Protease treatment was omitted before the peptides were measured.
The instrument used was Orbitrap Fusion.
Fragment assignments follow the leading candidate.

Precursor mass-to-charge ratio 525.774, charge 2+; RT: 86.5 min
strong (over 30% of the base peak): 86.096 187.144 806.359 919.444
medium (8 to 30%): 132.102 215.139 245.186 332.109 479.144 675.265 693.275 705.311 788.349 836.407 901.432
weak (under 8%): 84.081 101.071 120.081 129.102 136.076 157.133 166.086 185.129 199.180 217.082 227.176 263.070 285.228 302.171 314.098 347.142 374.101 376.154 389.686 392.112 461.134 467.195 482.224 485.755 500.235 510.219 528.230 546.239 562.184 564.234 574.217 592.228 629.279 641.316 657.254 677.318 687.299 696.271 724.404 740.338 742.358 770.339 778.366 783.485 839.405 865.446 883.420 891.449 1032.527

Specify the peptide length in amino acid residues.
A total of 9 residues.

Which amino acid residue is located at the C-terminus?
L/I = leucine or isoleucine.

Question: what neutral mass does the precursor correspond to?
It is 1049.533 Da, since (m/z − 1.00728) × 2 gives that value.

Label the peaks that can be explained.
132.102 y1 +L; 245.186 y2 +L; 836.407 y7; 215.139 b2 +TL; 302.171 b3 +S; 546.239 b5 +ED; 693.275 b6 +M(+15.99); 806.359 b7 +I; 919.444 b8 +L; 227.176 y2-H2O; 528.230 b5-H2O; 629.279 b6-CH4SO; 675.265 b6-H2O; 742.358 b7-CH4SO; 788.349 b7-H2O; 901.432 b8-H2O; 187.144 a2; 778.366 a7; 891.449 a8; 217.082 SE internal; 263.070 DM(+15.99) internal; 314.098 SED-H2O internal; 332.109 SED internal; 374.101 EDM(+15.99)-H2O internal; 376.154 DM(+15.99)I internal; 392.112 EDM(+15.99) internal; 479.144 SEDM(+15.99) internal; 86.096 imm(L/I)

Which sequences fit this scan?
#1 TLSEDM(+15.99)ILL (0.99)

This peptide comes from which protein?
Nucleolar pre-ribosomal-associated protein 1 (URB1, O60287), residues 771 to 779.

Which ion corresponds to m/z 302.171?
The m/z 302.171 peak is b3, meaning the first 3 residues (TLS), charge 1+.